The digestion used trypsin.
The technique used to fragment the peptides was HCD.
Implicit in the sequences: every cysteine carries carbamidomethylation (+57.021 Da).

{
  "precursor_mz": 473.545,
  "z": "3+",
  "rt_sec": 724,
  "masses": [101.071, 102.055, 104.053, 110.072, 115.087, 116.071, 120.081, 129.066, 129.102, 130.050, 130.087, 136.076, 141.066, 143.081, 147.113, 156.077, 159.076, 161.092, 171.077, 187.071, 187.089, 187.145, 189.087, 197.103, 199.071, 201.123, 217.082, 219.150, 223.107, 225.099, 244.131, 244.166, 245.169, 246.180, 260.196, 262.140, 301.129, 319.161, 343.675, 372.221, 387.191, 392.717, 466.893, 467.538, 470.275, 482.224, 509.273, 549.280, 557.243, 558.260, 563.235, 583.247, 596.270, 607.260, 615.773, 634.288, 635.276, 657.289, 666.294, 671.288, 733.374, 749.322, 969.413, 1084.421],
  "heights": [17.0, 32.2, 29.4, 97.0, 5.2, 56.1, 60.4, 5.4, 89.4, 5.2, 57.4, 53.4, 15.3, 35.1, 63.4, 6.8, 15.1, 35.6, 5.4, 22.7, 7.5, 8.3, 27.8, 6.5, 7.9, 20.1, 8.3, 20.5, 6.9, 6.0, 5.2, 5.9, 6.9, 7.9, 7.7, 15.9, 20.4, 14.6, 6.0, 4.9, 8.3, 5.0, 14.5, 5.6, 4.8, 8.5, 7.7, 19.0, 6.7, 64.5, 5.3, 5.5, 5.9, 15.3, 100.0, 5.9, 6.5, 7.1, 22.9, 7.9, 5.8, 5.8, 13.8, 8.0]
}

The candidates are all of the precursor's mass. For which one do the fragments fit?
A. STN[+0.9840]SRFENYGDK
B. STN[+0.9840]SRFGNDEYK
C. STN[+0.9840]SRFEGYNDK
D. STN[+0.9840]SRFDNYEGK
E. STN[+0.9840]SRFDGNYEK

Best fit: A
The b and y ions that match come to 9 for A, 5 for B, 7 for C, 5 for D and 5 for E.

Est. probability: 99%
What each peak is: [(102.055, "immonium E"), (120.081, "immonium F"), (129.102, "y1-18"), (130.087, "y1-17"), (136.076, "immonium Y"), (147.113, "y1"), (161.092, "a2"), (171.077, "b2-18"), (189.087, "b2"), (199.071, "int TN[+0.9840]-18"), (217.082, "int TN[+0.9840]"), (244.131, "y2-18"), (262.140, "y2"), (319.161, "y3"), (467.538, "prec-18(3+)"), (482.224, "y4"), (558.260, "y9(2+)"), (596.270, "y5"), (607.260, "y10-17(2+)"), (615.773, "y10(2+)"), (657.289, "y11-18(2+)"), (666.294, "y11(2+)")]